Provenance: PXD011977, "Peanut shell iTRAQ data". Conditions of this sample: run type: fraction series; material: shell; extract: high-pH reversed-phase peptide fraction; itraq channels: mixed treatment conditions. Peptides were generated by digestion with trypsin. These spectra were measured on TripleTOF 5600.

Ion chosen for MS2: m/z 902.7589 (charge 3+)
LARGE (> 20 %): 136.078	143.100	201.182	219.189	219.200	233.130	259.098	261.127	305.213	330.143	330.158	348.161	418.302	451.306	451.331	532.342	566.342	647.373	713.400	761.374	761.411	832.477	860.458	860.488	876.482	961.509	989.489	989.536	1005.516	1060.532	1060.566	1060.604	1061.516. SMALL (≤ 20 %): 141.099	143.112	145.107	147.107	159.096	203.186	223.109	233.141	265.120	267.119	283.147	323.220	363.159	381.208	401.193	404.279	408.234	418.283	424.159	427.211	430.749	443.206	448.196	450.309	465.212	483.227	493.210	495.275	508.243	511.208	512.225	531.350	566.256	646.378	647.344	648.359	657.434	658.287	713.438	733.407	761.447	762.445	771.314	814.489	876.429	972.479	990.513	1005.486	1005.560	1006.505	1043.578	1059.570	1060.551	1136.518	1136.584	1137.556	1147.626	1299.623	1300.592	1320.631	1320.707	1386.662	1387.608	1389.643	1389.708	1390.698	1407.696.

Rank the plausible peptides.
* (itraq8)-INDNVEAPYSYMEYFDK(itraq8) 99%

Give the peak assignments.
566.342 y(2); 713.400 y(3); 876.482 y(4); 1005.516 y(5); 1299.623 y(7); 1386.662 y(8); 418.302 b(1); 532.342 b(2); 647.373 b(3); 761.411 b(4); 860.488 b(5); 989.536 b(6); 1060.551 b(7); 1407.696 b(10); 1136.518 y(16)-NH3(2+); 972.479 b(6)-NH3; 1389.708 b(10)-H2O; 1390.698 b(10)-NH3; 424.159 int. YME; 136.078 immonium Y; 305.213 intact tag

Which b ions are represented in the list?
b1, b2, b3, b4, b5, b6, b7 and b10.